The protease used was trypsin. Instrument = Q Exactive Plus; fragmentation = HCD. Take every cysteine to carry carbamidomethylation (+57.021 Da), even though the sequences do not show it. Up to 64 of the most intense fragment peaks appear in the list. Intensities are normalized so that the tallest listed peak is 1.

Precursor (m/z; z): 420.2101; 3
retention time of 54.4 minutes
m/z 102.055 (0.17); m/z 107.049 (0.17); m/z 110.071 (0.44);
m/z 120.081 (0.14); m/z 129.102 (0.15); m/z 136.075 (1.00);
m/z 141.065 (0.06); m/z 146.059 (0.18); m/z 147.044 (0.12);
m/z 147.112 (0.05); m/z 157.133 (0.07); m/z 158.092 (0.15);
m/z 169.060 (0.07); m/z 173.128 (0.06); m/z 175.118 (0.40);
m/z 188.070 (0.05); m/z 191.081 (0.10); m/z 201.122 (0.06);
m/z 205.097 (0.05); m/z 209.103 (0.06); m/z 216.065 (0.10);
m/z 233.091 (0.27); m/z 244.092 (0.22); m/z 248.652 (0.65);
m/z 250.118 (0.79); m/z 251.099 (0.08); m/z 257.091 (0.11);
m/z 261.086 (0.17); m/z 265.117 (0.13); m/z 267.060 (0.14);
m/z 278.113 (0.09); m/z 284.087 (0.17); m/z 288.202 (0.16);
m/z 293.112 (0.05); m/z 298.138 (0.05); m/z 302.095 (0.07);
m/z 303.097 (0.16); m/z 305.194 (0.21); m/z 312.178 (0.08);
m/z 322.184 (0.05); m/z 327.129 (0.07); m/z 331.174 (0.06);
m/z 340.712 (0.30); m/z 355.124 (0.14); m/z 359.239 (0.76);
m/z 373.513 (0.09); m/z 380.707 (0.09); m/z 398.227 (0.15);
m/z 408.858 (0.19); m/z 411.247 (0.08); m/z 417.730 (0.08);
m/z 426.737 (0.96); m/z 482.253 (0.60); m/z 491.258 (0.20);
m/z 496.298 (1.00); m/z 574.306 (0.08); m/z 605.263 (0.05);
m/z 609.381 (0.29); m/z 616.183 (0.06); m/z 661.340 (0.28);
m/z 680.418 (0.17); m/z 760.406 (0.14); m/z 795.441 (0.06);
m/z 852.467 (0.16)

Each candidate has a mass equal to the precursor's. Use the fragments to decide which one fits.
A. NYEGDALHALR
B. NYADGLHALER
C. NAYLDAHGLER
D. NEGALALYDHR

Option A, NYEGDALHALR.

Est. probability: 0.99
Peak identities: 175.118 = y1; 288.202 = y2; 359.239 = y3; 496.298 = y4; 248.652 = y4++; 609.381 = y5; 305.194 = y5++; 680.418 = y6; 340.712 = y6++; 795.441 = y7; 398.227 = y7++; 852.467 = y8; 426.737 = y8++; 491.258 = y9++; 278.113 = b2; 158.092 = y1-NH3; 417.730 = y8-H2O++; 482.253 = y9-H2O++; 261.086 = b2-NH3; 250.118 = a2; 209.103 = int(HA); 244.092 = int(GDA); 265.117 = int(YE-CO); 284.087 = int(EGD-H2O); 293.112 = int(YE); 302.095 = int(EGD); 322.184 = int(ALH); 102.055 = immonium E; 110.071 = immonium H; 136.075 = immonium Y